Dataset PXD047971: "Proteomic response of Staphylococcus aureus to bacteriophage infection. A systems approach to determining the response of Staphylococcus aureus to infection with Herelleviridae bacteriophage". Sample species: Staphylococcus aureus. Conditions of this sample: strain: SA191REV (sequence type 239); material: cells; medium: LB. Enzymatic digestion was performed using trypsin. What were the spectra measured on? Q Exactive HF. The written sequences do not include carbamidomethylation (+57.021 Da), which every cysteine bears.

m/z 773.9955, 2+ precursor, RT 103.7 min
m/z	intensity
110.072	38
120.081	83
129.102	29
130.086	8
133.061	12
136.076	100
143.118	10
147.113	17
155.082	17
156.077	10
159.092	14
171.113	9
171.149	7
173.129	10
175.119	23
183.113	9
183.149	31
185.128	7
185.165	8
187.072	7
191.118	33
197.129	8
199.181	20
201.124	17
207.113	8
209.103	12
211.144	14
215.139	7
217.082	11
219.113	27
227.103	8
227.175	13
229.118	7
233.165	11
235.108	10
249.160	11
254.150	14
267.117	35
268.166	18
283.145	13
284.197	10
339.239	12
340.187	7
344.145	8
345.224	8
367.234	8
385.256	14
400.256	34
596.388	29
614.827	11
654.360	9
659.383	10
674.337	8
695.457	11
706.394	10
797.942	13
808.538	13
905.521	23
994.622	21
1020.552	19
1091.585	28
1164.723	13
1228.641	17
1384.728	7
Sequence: LLGVGLWLVPKPVR (confidence 0.50); else LLGVGLWIVPKPVR (confidence 0.50)
These differ only by I and L, which have the same mass.
Observed mass: 1545.976 Da
Annotated peaks for the leading candidate:
175.119 → y1
596.388 → y5
695.457 → y6
808.538 → y7
994.622 → y8
1164.723 → y10
227.175 → b2
284.197 → b3
199.181 → a2
159.092 → W immonium